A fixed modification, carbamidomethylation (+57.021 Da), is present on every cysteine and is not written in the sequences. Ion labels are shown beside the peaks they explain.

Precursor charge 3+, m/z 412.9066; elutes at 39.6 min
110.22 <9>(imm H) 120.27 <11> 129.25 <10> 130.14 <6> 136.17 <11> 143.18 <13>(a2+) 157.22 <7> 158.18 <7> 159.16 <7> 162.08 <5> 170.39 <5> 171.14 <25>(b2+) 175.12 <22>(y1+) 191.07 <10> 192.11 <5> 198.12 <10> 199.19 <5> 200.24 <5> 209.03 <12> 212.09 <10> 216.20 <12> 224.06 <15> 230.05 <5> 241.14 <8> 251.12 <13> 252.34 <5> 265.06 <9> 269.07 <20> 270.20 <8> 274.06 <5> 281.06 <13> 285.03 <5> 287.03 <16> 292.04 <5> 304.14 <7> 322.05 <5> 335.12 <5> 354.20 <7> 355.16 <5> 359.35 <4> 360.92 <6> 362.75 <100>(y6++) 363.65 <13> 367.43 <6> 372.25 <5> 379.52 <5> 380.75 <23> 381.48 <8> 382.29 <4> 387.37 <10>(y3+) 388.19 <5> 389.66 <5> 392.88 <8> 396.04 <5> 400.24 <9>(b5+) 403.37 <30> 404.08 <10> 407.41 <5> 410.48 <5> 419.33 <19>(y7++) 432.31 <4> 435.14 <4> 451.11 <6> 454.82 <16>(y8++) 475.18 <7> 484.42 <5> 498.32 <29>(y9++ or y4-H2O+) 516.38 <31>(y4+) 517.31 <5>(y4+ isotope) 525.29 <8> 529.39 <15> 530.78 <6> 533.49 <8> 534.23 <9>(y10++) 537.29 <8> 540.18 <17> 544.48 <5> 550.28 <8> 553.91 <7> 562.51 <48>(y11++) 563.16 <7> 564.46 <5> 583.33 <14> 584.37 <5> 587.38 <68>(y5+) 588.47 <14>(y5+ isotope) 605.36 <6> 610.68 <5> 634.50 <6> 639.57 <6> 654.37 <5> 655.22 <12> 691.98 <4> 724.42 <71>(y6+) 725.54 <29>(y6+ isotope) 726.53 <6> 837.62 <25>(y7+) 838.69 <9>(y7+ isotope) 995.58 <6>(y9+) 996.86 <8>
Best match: IGASALHAELVR - tentative; or LGASALHAELVR - tentative

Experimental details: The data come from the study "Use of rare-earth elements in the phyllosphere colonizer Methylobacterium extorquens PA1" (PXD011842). Origin (species): Methylorubrum extorquens PA1. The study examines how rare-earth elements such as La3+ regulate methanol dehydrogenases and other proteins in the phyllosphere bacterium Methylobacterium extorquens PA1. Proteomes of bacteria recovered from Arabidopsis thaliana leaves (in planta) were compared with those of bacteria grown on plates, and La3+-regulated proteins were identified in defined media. Digested with trypsin. Instrument used: Orbitrap Fusion. Fragmentation used: HCD. Fragments were measured at unit resolution, so match them within 0.5 m/z.